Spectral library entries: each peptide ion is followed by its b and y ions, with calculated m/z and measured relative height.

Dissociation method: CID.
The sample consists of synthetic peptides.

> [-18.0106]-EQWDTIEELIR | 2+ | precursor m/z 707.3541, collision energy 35
240.098 / 0.01 "b2"
288.203 / 0.33 "y2"
401.287 / 0.25 "y3"
426.177 / 0.06 "b3"
530.330 / 0.36 "y4"
541.204 / 0.10 "b4"
587.809 / 0.15 "y9^2"
642.252 / 0.39 "b5"
651.838 / 0.01 "y10^2"
659.372 / 1.00 "y5"
755.336 / 0.31 "b6"
772.456 / 0.30 "y6"
873.504 / 0.20 "y7"
884.378 / 0.20 "b7"
988.531 / 0.15 "y8"
1013.421 / 0.19 "b8"
1126.505 / 0.42 "b9"
1174.610 / 0.03 "y9"
1239.589 / 0.74 "b10"

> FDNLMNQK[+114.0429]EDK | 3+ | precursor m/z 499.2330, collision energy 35
147.113 / 0.05 "y1"
262.140 / 0.24 "y2"
263.103 / 0.36 "b2"
317.164 / 0.05 "y4^2"
377.146 / 0.24 "b3"
381.193 / 0.07 "y5^2"
391.182 / 0.26 "y3"
438.215 / 0.29 "y6^2"
490.230 / 0.48 "b4"
553.258 / 0.05 "b8^2"
560.277 / 0.40 "y8^2"
617.780 / 1.00 "b9^2"
621.270 / 0.21 "b5"
633.320 / 0.38 "y4"
674.812 / 0.88 "y10^2"
735.313 / 0.05 "b6"
761.379 / 0.10 "y5"
875.422 / 0.14 "y6"
1006.462 / 0.07 "y7"

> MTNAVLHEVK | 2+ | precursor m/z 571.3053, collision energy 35
233.095 / 0.18 "b2"
246.181 / 0.42 "y2"
313.187 / 0.02 "y5^2"
347.138 / 0.11 "b3"
362.721 / 0.04 "y6^2"
375.224 / 0.15 "y3"
384.197 / 0.04 "b7^2"
398.240 / 0.07 "y7^2"
418.175 / 0.31 "b4"
448.718 / 0.09 "b8^2"
455.261 / 0.78 "y8^2"
498.253 / 0.27 "b9^2"
505.785 / 0.73 "y9^2"
512.283 / 0.67 "y4"
517.244 / 0.33 "b5"
625.367 / 1.00 "y5"
630.328 / 0.11 "b6"
724.435 / 0.82 "y6"
767.387 / 0.27 "b7"
795.472 / 0.42 "y7"
896.429 / 0.87 "b8"
909.515 / 0.85 "y8"
995.498 / 0.56 "b9"
1010.563 / 0.20 "y9"

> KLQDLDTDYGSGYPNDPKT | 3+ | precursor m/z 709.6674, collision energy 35
336.172 / 0.10 "y6^2"
345.213 / 0.31 "y3"
370.245 / 0.02 "b3"
417.703 / 0.02 "y7^2"
446.214 / 0.02 "y8^2"
460.240 / 0.02 "y4"
465.232 / 0.01 "b8^2"
485.272 / 0.01 "b4"
489.730 / 0.09 "y9^2"
518.241 / 0.06 "y10^2"
546.764 / 0.05 "b9^2"
574.283 / 0.03 "y5"
575.275 / 0.05 "b10^2"
598.356 / 0.03 "b5"
599.772 / 0.05 "y11^2"
618.791 / 0.12 "b11^2"
647.302 / 0.08 "b12^2"
671.336 / 1.00 "y6"
728.833 / 0.61 "b13^2"
765.323 / 0.01 "y14^2"
777.360 / 0.02 "b14^2"
814.430 / 0.01 "b7"
821.865 / 0.02 "y15^2"
834.399 / 0.17 "y7"
891.421 / 0.48 "y8"
929.457 / 0.09 "b8"
940.421 / 0.03 "b17^2"
943.408 / 0.01 "y17^2"
978.453 / 0.07 "y9"
1004.468 / 0.11 "b18^2"
1035.474 / 0.05 "y10"
1092.521 / 0.07 "b9"
1149.542 / 0.04 "b10"
1198.537 / 0.01 "y11"
1236.574 / 0.03 "b11"
1293.596 / 0.05 "b12"
1456.659 / 0.10 "b13"

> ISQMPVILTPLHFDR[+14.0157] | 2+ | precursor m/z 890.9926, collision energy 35
304.162 / 0.01 "y2"
329.182 / 0.07 "b3"
450.240 / 0.01 "y7^2"
451.230 / 0.03 "y3"
460.222 / 0.07 "b4"
506.782 / 0.02 "y8^2"
557.275 / 0.02 "b5"
563.324 / 0.04 "y9^2"
588.289 / 0.04 "y4"
656.344 / 0.07 "b6"
661.385 / 0.47 "y11^2"
665.881 / 0.02 "b12^2"
701.373 / 0.04 "y5"
726.905 / 0.33 "y12^2"
739.415 / 0.04 "b13^2"
769.428 / 0.15 "b7"
790.935 / 0.06 "y13^2"
798.426 / 0.56 "y6"
834.451 / 0.13 "y14^2"
882.512 / 0.24 "b8"
899.473 / 0.35 "y7"
983.559 / 0.06 "b9"
1012.557 / 0.54 "y8"
1125.641 / 0.23 "y9"
1193.696 / 0.02 "b11"
1224.710 / 0.06 "y10"
1321.763 / 1.00 "y11"
1330.755 / 0.04 "b12"
1452.803 / 0.04 "y12"
1477.824 / 0.01 "b13"
1592.850 / 0.07 "b14"

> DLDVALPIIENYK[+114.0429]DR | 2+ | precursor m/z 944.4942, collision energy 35
344.145 / 0.04 "b3"
443.214 / 0.03 "b4"
514.251 / 0.18 "b5"
532.284 / 0.02 "y3"
627.335 / 0.24 "b6"
631.330 / 0.08 "y9^2"
687.872 / 0.06 "y10^2"
695.347 / 0.02 "y4"
723.391 / 0.04 "y11^2"
724.388 / 0.02 "b7"
772.925 / 0.03 "y12^2"
809.390 / 0.07 "y5"
830.439 / 0.02 "y13^2"
837.472 / 0.03 "b8"
938.433 / 0.02 "y6"
1051.517 / 0.07 "y7"
1079.598 / 0.01 "b10"
1164.601 / 0.02 "y8"
1261.654 / 1.00 "y9"
1374.738 / 0.09 "y10"
1445.775 / 0.06 "y11"

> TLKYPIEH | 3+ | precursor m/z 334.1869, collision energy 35
143.063 / 0.02 "y2^2"
156.077 / 0.04 "y1"
215.139 / 0.13 "b2"
248.132 / 0.20 "y4^2"
253.652 / 0.02 "b4^2"
285.119 / 0.16 "y2"
302.179 / 0.08 "b5^2"
343.234 / 0.02 "b3"
393.711 / 1.00 "y6^2"
398.203 / 0.11 "y3"
423.242 / 0.01 "b7^2"
450.253 / 0.39 "y7^2"
495.256 / 0.10 "y4"
506.297 / 0.09 "b4"
603.350 / 0.03 "b5"
658.320 / 0.07 "y5"

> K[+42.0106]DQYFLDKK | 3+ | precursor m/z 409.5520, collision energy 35
138.108 / 0.25 "y2^2"
147.113 / 0.07 "y1"
252.163 / 0.11 "y4^2"
275.208 / 0.54 "y2"
286.140 / 0.16 "b2"
325.697 / 0.16 "y5^2"
362.669 / 0.04 "b5^2"
390.235 / 0.53 "y3"
414.198 / 0.13 "b3"
419.211 / 0.04 "b6^2"
471.258 / 0.16 "y7^2"
476.724 / 0.05 "b7^2"
503.319 / 0.99 "y4"
528.772 / 0.24 "y8^2"
540.772 / 0.02 "b8^2"
577.262 / 1.00 "b4"
650.387 / 0.20 "y5"
724.330 / 0.46 "b5"
813.451 / 0.02 "y6"
837.414 / 0.03 "b6"
952.441 / 0.27 "b7"

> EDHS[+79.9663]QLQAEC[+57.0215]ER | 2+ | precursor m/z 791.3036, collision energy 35
304.162 / 0.07 "y2"
382.136 / 0.05 "b3"
453.211 / 0.02 "y7^2"
459.671 / 0.01 "b7^2"
464.192 / 0.69 "y3"
517.240 / 0.01 "y8^2"
549.134 / 0.01 "b4"
593.235 / 0.46 "y4"
639.726 / 0.04 "b10^2"
664.272 / 1.00 "y5"
669.269 / 0.89 "y10^2"
677.193 / 0.13 "b5"
704.248 / 0.02 "b11^2"
726.782 / 0.41 "y11^2"
792.331 / 0.01 "y6"
905.415 / 0.40 "y7"
918.335 / 0.13 "b7"
989.372 / 0.10 "b8"
1033.473 / 0.18 "y8"
1118.415 / 0.08 "b9"
1200.471 / 0.19 "y9"
1278.446 / 0.01 "b10"
1407.488 / 0.01 "b11"

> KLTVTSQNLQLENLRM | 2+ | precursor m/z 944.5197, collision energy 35
306.159 / 0.13 "y2"
343.234 / 0.04 "b3"
419.243 / 0.10 "y3"
436.745 / 0.03 "b8^2"
442.302 / 0.14 "b4"
508.781 / 0.02 "y8^2"
533.286 / 0.45 "y4"
543.350 / 0.07 "b5"
557.317 / 0.03 "b10^2"
565.803 / 0.05 "y9^2"
613.859 / 0.05 "b11^2"
630.382 / 0.15 "b6"
662.329 / 0.56 "y5"
673.348 / 0.04 "y11^2"
678.380 / 0.07 "b12^2"
723.872 / 0.09 "y12^2"
735.402 / 0.03 "b13^2"
758.441 / 0.16 "b7"
773.406 / 0.08 "y13^2"
775.413 / 0.82 "y6"
791.944 / 0.07 "b14^2"
823.930 / 0.11 "y14^2"
869.994 / 0.82 "b15^2"
872.484 / 0.25 "b8"
880.472 / 1.00 "y15^2"
903.472 / 0.81 "y7"
985.568 / 0.26 "b9"
1016.556 / 0.42 "y8"
1113.626 / 0.31 "b10"
1130.599 / 0.52 "y9"
1226.710 / 0.31 "b11"
1258.657 / 0.35 "y10"
1345.689 / 0.60 "y11"
1355.753 / 0.32 "b12"
1446.737 / 0.64 "y12"
1469.796 / 0.05 "b13"
1545.805 / 0.19 "y13"
1582.880 / 0.11 "b14"
1646.853 / 0.21 "y14"
1759.937 / 0.05 "y15"

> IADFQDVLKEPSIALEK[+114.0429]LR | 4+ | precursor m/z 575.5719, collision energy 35
185.128 / 0.03 "b2"
288.203 / 0.04 "y2"
300.155 / 0.01 "b3"
386.737 / 0.06 "y5^2"
422.256 / 0.04 "y6^2"
478.798 / 0.01 "y7^2"
530.341 / 0.08 "y3"
537.326 / 0.02 "y13^3"
618.355 / 0.03 "y15^3"
659.383 / 0.13 "y4"
667.377 / 0.06 "y16^3"
672.346 / 0.05 "b12^2"
690.309 / 0.01 "b6"
705.720 / 1.00 "y17^3"
729.399 / 0.50 "y18^3"
755.951 / 0.05 "y12^2"
764.406 / 0.04 "b14^2"
772.468 / 0.07 "y5"
789.378 / 0.02 "b7"
843.505 / 0.04 "y6"
862.999 / 0.02 "y14^2"

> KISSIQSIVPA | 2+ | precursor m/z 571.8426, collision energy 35
187.108 / 0.38 "y2"
286.176 / 0.07 "y3"
429.258 / 0.01 "b8^2"
478.792 / 0.07 "b9^2"
486.292 / 0.02 "y5"
527.319 / 0.06 "b10^2"
529.334 / 0.04 "b5"
614.351 / 0.02 "y6"
657.393 / 0.03 "b6"
857.509 / 0.12 "b8"
956.578 / 1.00 "b9"